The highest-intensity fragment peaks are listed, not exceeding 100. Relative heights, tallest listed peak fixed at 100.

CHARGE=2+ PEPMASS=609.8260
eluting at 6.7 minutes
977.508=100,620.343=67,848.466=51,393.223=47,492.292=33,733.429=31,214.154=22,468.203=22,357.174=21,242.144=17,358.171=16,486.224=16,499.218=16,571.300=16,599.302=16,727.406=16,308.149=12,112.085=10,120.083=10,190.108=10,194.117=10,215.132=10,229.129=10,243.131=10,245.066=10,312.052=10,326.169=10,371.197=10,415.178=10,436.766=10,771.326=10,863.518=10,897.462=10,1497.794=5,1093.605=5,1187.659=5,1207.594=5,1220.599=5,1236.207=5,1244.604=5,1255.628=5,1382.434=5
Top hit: QLEDLKMVDK, high
Mods: none
Formula: C52H91N13O18S
Precursor error: +4.0 ppm
Bonds covered: 5 of 9
Precursor neutral mass: 1217.637 Da
Marked peaks:
m/z 620.343: y5
m/z 733.429: y6
m/z 848.466: y7
m/z 977.508: y8
m/z 371.197: b3
m/z 486.224: b4
m/z 599.302: b5
m/z 727.406: b6
m/z 468.203: b4-H2O
m/z 214.154: a2

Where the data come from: The sample analysed here came from Arabidopsis thaliana. The protease here was trypsin. Run on TripleTOF 5600.